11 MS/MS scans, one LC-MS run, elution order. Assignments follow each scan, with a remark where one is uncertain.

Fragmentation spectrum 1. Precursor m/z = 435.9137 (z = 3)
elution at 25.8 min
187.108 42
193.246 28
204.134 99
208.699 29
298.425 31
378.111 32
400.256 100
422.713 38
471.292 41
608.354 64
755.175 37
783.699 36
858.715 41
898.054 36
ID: VDKAGNIHAPVGK
How sure: 90%
Lower-ranked matches: none found
Fragment assignments:
- y4, 400.256
- y2, 204.134
- y6, 608.354
- a2, 187.108
- y5, 471.292

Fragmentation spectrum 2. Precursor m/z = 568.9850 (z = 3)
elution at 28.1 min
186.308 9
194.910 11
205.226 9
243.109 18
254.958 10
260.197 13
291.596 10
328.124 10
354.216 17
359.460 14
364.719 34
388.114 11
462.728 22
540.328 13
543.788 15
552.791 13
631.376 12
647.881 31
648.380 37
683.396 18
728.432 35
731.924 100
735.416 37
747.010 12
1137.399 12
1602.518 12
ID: no reliable match

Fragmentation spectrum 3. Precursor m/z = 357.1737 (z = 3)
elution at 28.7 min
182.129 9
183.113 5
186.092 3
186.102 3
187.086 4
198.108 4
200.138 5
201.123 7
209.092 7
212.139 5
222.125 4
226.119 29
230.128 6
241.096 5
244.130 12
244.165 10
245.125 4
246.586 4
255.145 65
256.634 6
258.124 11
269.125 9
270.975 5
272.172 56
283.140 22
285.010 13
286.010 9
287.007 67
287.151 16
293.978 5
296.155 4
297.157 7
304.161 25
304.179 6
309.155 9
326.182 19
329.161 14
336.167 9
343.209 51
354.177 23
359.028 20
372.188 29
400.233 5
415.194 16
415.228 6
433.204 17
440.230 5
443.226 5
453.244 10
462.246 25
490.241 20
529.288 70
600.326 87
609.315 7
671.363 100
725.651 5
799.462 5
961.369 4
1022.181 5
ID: FRGEFEER
How sure: 75%
Lower-ranked matches: none found
Fragment assignments:
- y2, 304.161
- a4, 462.246
- b4, 490.241
- y3, 433.204
- b2-NH3, 287.151
- y3-H2O, 415.194
- b2, 304.179
Probable second peptide in the scan: VGDKAAWAPR [z=3] - y2 272.172, y3 343.209, y4 529.288, y5 600.326, y6 671.363, y7 799.462

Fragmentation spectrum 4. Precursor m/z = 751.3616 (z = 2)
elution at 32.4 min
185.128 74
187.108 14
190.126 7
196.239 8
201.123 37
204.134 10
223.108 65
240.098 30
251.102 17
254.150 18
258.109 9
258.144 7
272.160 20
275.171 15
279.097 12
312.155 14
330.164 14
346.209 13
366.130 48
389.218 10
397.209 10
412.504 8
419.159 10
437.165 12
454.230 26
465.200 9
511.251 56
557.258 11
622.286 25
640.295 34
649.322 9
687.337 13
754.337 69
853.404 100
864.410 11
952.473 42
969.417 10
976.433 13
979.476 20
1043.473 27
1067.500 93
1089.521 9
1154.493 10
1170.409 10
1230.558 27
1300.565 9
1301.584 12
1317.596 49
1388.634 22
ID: unknown

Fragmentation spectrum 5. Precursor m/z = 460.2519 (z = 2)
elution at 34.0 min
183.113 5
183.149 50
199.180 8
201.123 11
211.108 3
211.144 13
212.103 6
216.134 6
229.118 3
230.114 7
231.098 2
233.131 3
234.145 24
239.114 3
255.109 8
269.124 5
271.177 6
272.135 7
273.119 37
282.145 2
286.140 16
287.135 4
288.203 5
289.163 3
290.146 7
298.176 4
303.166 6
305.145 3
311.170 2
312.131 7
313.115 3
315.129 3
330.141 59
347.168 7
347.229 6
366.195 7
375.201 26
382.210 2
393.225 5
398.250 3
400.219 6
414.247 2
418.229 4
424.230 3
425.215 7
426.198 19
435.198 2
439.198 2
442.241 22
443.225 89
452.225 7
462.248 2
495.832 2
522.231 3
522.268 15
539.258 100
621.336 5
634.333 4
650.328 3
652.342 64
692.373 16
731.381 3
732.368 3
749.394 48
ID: GLPLSYNR
How sure: 90%
Lower-ranked matches: none found
Fragment assignments:
- y4, 539.258
- y5, 652.342
- y6, 749.394
- y6^2, 375.201
- y3, 452.225
- y6-H2O^2, 366.195
- y2-NH3, 272.135
- y5-H2O, 634.333
- PLS internal, 298.176
- y4-NH3, 522.231
- y6-H2O, 731.381
- y6-NH3, 732.368
- y2, 289.163
- y3-NH3, 435.198
Probable second peptide in the scan: EVAVEAFR [z=2] - b2 229.118, y3 393.225, y4 522.268, y5 621.336, y6 692.373

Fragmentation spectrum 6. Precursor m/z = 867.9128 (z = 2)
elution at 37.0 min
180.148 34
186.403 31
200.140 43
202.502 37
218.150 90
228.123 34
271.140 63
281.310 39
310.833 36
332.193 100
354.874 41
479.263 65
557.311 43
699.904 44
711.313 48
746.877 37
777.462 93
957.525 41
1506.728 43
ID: not identified

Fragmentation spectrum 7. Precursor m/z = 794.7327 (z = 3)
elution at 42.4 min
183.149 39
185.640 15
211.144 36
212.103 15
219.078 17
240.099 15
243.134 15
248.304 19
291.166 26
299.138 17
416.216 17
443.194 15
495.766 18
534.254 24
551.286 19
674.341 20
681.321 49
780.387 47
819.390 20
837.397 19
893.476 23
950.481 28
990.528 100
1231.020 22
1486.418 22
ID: unidentified

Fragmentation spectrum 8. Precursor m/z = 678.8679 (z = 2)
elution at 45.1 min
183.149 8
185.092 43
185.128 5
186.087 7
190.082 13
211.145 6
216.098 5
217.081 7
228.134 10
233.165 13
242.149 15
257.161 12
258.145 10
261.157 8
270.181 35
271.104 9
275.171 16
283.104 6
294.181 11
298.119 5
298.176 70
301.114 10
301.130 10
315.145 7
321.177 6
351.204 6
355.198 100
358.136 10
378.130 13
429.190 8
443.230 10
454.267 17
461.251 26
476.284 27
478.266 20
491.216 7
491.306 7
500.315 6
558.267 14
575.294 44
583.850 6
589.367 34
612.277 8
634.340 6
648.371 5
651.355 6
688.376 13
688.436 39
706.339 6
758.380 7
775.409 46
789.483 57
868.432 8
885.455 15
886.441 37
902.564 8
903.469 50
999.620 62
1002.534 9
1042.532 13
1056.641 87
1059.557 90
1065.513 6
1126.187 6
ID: unknown
Several fragments fit a peptide of similar m/z: DGQGPLTVISLTR [z=2] - b3 301.114, b4 358.136, y4 476.284, y5 589.367, y6 688.436, y7 789.483, y8 902.564, y9 999.620, y10 1056.641

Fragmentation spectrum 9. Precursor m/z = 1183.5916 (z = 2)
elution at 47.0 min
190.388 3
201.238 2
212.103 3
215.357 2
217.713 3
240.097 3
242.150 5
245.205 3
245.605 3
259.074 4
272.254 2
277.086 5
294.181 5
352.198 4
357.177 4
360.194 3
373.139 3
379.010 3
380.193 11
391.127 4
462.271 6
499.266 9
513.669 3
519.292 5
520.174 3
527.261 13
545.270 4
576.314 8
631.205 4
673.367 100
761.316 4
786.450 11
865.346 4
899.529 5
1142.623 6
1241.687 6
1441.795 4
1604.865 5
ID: no peptide assigned

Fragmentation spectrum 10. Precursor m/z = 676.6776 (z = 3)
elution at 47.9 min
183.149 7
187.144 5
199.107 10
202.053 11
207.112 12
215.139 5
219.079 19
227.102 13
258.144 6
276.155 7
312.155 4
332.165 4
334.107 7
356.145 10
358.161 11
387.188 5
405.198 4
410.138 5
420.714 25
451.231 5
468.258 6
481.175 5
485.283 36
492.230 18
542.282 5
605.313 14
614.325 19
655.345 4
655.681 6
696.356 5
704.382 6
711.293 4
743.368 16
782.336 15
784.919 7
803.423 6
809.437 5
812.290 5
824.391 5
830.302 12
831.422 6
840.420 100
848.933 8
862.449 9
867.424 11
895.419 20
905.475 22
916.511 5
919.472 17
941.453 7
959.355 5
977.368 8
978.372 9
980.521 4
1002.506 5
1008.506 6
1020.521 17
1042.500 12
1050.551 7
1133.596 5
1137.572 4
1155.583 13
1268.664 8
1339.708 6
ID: no confident match

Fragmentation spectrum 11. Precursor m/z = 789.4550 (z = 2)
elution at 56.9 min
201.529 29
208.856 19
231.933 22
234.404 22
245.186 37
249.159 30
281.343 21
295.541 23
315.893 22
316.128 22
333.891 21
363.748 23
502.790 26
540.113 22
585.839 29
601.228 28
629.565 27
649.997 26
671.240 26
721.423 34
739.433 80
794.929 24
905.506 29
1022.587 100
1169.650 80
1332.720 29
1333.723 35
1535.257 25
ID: no confident match

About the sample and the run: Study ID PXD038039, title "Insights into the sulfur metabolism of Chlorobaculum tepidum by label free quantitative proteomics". Species sampled: Chlorobaculum tepidum TLS. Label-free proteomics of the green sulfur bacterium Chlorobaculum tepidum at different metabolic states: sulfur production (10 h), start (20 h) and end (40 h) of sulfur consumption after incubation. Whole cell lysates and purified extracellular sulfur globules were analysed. Conditions of this sample: material: extracellular sulfur globules; time: 20 hours post incubation. Digestion: trypsin. Peptides were fragmented with HCD.